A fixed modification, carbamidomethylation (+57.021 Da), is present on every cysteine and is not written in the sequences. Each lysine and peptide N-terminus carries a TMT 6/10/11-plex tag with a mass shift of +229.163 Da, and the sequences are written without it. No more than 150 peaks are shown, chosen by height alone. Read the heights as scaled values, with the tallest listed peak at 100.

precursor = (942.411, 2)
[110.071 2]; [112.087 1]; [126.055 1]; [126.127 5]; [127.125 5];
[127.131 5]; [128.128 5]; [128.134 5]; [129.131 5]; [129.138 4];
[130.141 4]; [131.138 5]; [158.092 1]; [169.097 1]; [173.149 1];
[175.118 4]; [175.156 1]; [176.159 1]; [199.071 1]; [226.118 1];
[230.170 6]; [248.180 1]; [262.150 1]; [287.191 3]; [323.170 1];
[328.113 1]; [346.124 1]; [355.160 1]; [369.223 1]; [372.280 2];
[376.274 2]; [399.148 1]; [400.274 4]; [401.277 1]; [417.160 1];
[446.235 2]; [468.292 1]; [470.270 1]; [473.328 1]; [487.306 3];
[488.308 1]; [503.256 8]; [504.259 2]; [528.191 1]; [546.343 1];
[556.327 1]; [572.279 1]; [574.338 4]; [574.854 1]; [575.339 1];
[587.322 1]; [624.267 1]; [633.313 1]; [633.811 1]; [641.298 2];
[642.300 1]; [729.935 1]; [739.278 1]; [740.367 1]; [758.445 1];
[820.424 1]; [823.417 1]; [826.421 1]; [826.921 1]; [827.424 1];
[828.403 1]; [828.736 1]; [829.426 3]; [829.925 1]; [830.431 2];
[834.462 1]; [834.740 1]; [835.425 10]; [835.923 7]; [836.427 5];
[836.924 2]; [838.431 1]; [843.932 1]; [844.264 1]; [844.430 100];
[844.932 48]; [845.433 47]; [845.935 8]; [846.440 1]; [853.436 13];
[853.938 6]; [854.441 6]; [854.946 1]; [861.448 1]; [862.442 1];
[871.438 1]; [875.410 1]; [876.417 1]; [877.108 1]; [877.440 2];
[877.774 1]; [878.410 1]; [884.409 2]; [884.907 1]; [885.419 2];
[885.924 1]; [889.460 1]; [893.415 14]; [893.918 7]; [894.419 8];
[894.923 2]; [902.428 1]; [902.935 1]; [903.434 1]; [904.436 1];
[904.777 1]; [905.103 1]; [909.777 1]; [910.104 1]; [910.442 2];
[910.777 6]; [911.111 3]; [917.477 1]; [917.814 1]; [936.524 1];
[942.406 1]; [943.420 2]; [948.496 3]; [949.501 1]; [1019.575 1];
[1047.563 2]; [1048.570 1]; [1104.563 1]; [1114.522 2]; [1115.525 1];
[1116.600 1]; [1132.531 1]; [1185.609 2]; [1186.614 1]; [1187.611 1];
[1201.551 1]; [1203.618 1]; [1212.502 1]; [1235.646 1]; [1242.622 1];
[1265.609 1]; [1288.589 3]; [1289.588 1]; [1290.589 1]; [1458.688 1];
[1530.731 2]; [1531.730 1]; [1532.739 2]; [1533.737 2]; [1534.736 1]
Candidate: GISSPYNVS[Phospho]S[Phospho]GPSSR, probability 99%
Mods: phosphorylation on S9 and phosphorylation on S10 | Chemical formula: C70[13C]4H121N20[15N]O32P2 | Share of listed intensity explained: 26% | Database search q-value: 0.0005 | Source protein: Desmoplakin-A (dspa, A0A8M2BID5) | Taxon: Danio rerio | Observed mass: 1882.807 Da
What each peak is:
| m/z | ion |
|---|---|
| 175.118 | y1 +R |
| 262.150 | y2 +S |
| 446.235 | y4 +PS |
| 503.256 | y5 +G |
| 287.191 | b1 +G |
| 400.274 | b2 +I |
| 487.306 | b3 +S |
| 574.338 | b4 +S |
| 948.496 | b7 +PYN |
| 1047.563 | b8 +V |
| 158.092 | y1-17 |
| 572.279 | y6-98 |
| 739.278 | y7-98 |
| 1212.502 | y11-98 |
| 556.327 | b4-18 |
| 372.280 | a2 |
| 546.343 | a4 |
| 1019.575 | a8 |
| 893.415 | precursor-98^2 |
| 942.406 | precursor^2 |
| 112.087 | R-17 immonium |
| 230.170 | cleaved tag |
| 126.127 | reporter |
| 127.125 | reporter |
| 127.131 | reporter |
| 128.128 | reporter |
| 128.134 | reporter |
| 129.131 | reporter |
| 129.138 | reporter |
| 130.141 | reporter |
| 131.138 | reporter |
| 401.277 | b2 M+1 |
| 488.308 | b3 M+1 |
| 504.259 | y5 M+1 |
| 575.339 | b4 M+1 |
| 893.918 | precursor-98^2 M+1 |
| 894.419 | precursor-98^2 M+2 |
| 894.923 | precursor-98^2 M+3 |
| 949.501 | b7 M+1 |
| 1048.570 | b8 M+1 |

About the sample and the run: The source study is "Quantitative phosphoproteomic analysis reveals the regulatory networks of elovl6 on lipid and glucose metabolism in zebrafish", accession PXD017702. The biological material was derived from Danio rerio. The proteins were cleaved with trypsin. Instrument: Q Exactive Plus, HCD.